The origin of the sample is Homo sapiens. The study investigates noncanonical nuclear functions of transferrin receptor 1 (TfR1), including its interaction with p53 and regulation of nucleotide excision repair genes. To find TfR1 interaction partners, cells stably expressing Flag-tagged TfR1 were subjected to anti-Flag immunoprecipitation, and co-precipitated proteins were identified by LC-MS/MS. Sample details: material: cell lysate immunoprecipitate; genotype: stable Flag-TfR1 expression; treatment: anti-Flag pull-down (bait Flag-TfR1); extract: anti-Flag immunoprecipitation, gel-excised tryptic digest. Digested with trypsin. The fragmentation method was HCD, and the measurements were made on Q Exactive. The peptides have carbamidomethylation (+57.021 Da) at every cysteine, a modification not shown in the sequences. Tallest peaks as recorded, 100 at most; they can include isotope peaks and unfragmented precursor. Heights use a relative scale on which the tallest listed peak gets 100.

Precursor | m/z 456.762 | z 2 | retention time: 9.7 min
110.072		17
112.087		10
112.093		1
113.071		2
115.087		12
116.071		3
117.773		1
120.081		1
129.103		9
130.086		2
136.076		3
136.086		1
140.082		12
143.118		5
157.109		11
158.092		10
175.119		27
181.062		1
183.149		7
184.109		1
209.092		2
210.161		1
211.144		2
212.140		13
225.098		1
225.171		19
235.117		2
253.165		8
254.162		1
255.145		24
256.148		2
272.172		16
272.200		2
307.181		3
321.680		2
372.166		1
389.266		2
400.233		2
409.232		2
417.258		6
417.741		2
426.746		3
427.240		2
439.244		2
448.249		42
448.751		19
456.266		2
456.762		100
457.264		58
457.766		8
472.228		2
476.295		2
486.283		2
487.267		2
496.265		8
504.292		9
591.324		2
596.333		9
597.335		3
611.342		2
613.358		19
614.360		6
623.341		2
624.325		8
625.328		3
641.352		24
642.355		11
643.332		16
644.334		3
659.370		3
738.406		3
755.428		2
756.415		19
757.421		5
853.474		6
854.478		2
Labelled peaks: 456.762 is precursor^2 | 457.264 is precursor^2 13C | 448.249 is precursor-NH3^2 | 175.119 is y1 | 255.145 is y2-NH3 | 641.352 is b5 | 448.751 is precursor-NH3^2 13C | 756.415 is y6 | 613.358 is a5 | 110.072 is H immonium | 643.332 is y5 | 272.172 is y2 | 642.355 is b5 13C | 157.109 is y1-H2O | 158.092 is y1-NH3 | 112.087 is R-NH3 immonium | 504.292 is b4 | 624.325 is b5-NH3 | 457.766 is precursor^2 13C2 | 253.165 is b2-NH3 | 496.265 is y4 | 417.258 is b3 | 614.360 is a5 13C | 757.421 is y6 13C | 738.406 is b6 | 644.334 is y5 13C | 625.328 is b5-NH3 13C | 487.267 is b4-NH3 | 623.341 is b5-H2O | 476.295 is a4 | 256.148 is y2-NH3 13C | 486.283 is b4-H2O | 389.266 is a3 | 409.232 is y3 | 400.233 is b3-NH3 | 235.117 is int. HP | 372.166 is int. FSH | 225.098 is int. SH | 254.162 is y2-H2O | 120.081 is F immonium
Match: RLFSHPR [99%]
Mods: none; Matched intensity: 78%; Bond coverage: 6 of 6; Protein match: Isoform 2 of Ribonucleoprotein PTB-binding 1 (RAVER1, Q8IY67-2); Residues: 596-602; Order not shown by the fragments: none